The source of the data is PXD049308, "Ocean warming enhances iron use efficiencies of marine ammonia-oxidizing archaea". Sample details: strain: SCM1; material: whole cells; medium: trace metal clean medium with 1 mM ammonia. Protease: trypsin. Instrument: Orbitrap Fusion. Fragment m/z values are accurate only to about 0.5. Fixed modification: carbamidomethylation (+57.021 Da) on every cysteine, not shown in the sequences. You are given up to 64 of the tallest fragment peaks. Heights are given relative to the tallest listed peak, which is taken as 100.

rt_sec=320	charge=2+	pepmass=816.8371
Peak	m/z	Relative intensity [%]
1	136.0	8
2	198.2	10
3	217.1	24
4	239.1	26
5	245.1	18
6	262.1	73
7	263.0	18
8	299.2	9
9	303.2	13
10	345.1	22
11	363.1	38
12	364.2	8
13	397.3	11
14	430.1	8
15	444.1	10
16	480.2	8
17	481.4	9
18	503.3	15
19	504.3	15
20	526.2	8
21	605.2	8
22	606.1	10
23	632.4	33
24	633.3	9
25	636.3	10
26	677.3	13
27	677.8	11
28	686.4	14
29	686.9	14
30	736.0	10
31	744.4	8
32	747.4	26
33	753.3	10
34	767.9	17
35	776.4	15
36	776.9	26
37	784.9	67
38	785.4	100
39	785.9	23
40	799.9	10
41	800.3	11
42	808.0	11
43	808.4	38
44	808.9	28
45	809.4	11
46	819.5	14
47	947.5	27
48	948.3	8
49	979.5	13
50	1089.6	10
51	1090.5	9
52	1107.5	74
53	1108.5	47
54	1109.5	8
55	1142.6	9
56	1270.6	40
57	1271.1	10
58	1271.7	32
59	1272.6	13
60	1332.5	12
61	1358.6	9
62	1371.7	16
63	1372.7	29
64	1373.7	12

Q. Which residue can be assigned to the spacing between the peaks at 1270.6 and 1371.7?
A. A residue mass of 101.0, that of threonine (T), matches the observed gap of 101.1.

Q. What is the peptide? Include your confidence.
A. M(ox)NTYCEADEAERK (prob. 99%)

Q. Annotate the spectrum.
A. 136.0 -> immonium Y, 245.1 -> b(2)-17, 262.1 -> b(2), 303.2 -> y(2), 345.1 -> b(3)-18, 363.1 -> b(3), 364.2 -> b(3) 13C, 503.3 -> y(4), 526.2 -> b(4), 632.4 -> y(5), 633.3 -> y(5) 13C, 686.4 -> b(5) or y(11)(2+), 747.4 -> y(6), 808.0 -> p-18(2+), 947.5 -> y(8), 1107.5 -> y(9), 1108.5 -> y(9) 13C, 1270.6 -> y(10), 1371.7 -> y(11)

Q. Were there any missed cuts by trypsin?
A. 1 skipped, after R12.

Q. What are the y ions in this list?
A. y2, y4, y5, y6, y8, y9, y10 and y11.

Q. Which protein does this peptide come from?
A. Periplasmic ligand-binding sensor protein (Nmar_0363, A9A475), residues 266 to 278.